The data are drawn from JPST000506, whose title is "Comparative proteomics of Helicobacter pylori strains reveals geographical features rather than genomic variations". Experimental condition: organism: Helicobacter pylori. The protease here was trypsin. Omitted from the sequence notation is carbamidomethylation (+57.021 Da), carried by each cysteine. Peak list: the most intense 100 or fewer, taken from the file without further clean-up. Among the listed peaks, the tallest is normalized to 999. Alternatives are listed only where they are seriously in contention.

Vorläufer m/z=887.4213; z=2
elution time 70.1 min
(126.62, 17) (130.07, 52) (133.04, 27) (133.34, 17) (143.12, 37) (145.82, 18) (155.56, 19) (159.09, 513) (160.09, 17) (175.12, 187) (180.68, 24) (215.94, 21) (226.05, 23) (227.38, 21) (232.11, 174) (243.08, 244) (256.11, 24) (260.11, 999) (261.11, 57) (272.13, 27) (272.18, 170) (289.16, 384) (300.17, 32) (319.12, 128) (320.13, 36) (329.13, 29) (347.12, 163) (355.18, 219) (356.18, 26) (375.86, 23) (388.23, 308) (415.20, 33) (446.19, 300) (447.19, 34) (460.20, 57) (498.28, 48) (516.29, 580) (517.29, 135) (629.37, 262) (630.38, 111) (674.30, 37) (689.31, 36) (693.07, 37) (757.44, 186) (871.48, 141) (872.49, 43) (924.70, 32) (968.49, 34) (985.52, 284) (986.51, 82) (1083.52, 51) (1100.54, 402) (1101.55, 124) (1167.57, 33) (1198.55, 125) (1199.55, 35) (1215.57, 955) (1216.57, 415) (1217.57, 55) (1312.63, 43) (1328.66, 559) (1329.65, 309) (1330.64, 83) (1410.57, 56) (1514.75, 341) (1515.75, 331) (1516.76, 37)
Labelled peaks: 175.12 (y1), 289.16 (y2), 388.23 (y3), 516.29 (y4), 629.37 (y5), 757.44 (y6), 871.48 (y7), 985.52 (y8), 1100.54 (y9), 1215.57 (y10), 1328.66 (y11), 1514.75 (y12), 260.11 (b2), 446.19 (b3), 674.30 (b5), 272.13 (y2-NH3), 498.28 (y4-H2O), 968.49 (y8-NH3), 1083.52 (y9-NH3), 1198.55 (y10-NH3), 232.11 (a2), 272.18 (int. WL-CO), 300.17 (int. WL), 319.12 (int. CW-CO), 347.12 (int. CW), 415.20 (int. WLD), 460.20 (int. CWL), 133.04 (Imm-C(cam)), 159.09 (Imm-W), 160.09 (Imm-W 13C), 261.11 (b2 13C), 320.13 (int. CW-CO 13C), 447.19 (b3 13C), 517.29 (y4 13C), 630.38 (y5 13C), 872.49 (y7 13C), 1101.55 (y9 13C), 1199.55 (y10-NH3 13C), 1216.57 (y10 13C), 1217.57 (y10 13C2), 1329.65 (y11 13C), 1515.75 (y12 13C), 1516.76 (y12 13C2)
Rank 1: VCWLDDNNQIQVNR (confident)
Modifications: only the fixed ones
Molecular formula: C74H116N24O25S
Precursor error: +0.9 ppm
Share of listed intensity explained: 88%
Bond coverage: 12 of 13
Protein: NADP-specific glutamate dehydrogenase (gdhA, P55990)
Taxon: Helicobacter pylori
Measured neutral mass: 1772.828 Da
Order not shown by the fragments: V1-C2